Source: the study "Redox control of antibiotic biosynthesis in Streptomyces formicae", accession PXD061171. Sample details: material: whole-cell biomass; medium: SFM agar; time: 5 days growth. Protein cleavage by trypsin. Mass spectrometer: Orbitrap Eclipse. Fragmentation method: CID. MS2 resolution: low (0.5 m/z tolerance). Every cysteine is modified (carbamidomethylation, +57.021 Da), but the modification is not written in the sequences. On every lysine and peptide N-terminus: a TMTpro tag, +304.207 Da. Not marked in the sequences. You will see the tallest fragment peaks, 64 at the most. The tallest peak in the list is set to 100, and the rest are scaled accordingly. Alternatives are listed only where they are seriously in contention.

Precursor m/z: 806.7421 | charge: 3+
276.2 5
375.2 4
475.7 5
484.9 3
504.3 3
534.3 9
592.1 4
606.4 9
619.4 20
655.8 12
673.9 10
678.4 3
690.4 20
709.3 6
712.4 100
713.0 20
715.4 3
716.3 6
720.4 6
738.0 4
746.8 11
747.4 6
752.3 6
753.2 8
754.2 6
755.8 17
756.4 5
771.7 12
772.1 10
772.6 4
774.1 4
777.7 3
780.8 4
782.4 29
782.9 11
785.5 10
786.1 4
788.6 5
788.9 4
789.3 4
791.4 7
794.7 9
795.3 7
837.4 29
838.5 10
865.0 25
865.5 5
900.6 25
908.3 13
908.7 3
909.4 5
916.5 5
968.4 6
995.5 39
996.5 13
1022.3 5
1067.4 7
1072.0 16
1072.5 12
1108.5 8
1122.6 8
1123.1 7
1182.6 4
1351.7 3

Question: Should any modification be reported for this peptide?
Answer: Yes: oxidation on M6.

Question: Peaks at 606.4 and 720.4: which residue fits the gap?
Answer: With a residue mass of 114.0, asparagine (N) matches the gap of 114.0.

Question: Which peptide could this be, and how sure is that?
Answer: STINTM(+15.99)VDQLSAFADEVTR (firm, 99%)

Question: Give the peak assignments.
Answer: 712.4 [b10(2+)] | 995.5 [y9] | 782.4 [b12-H2O(2+)] | 837.4 [y7] | 865.0 [b13(2+)] | 900.6 [b14(2+)] | 690.4 [y6] | 619.4 [y5] | 755.8 [b11(2+)] | 1072.0 [b17(2+)] | 996.5 [y9+i] | 908.3 [y8] | 655.8 [b9(2+)] | 746.8 [b11-H2O(2+)] | 838.5 [y7+i] | 606.4 [b3] | 534.3 [b7(2+)] | 1108.5 [y10] | 1122.6 [b18(2+)] | 968.4 [b6] | 720.4 [b4] | 276.2 [y2] | 1182.6 [b8] | 375.2 [y3] | 504.3 [y4] | 1351.7 [y12]

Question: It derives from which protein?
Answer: Circadian input-output histidine kinase CikA (KY5_2675, A0A291Q895), residues 461 to 479.